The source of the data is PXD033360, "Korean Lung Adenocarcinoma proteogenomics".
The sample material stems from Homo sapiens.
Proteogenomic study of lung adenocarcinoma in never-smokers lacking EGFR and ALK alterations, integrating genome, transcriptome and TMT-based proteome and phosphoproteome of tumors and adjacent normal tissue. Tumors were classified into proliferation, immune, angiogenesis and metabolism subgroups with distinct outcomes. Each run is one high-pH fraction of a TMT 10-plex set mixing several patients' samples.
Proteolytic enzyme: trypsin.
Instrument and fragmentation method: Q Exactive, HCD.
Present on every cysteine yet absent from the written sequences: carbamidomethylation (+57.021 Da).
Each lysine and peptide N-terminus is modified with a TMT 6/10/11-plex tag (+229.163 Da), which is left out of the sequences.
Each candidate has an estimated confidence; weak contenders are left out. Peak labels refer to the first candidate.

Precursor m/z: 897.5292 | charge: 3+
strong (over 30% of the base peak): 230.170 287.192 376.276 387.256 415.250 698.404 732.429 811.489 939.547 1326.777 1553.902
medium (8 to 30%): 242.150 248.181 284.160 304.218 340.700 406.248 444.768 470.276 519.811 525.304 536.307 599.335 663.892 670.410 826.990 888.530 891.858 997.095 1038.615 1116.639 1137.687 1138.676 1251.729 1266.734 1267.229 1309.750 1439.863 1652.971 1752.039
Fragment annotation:
y1+ +K: 376.276
y2+ +C: 536.307
y4+ +PV: 732.429
y5+ +R: 888.530
y5++: 444.768
y7+ +VE: 1116.639
y9+ +PI: 1326.777
y9++: 663.892
y10+ +L: 1439.863
y11+ +N: 1553.902
y12+ +V: 1652.971
y12++: 826.990
y13+ +V: 1752.039
y15++ +LQ: 997.095
y18++ +PSV: 1138.676
b1+ +G: 287.192
b2+ +Q: 415.250
b4+ +PS: 599.335
b5+ +V: 698.404
b6+ +L: 811.489
b7+ +Q: 939.547
b8+ +V: 1038.615
b9+ +V: 1137.687
b10+ +N: 1251.729
y9-NH3+: 1309.750
a2+: 387.256
a5+: 670.410
p-NH3+++: 891.858
int LQ: 242.150
int PSV: 284.160
int PSVLQ: 525.304
cleaved tag: 230.170
Top candidate: GQPSVLQVVNLPIVERPVCK (0.99)
Modified residues: only the fixed ones | Elemental formula: C115[13C]8H210N30[15N]2O32S | Theoretical neutral mass: 2689.5719 Da | Precursor mass error: -2.3 ppm | Backbone bonds with an ion: 15 of 19 | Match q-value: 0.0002 | Protein match: Prothrombin (F2, P00734) | Residues: 518-537 | Protein's organism: Homo sapiens | Residues the ladder does not order: P3-S4, P12-I13, V14-E15, P17-V18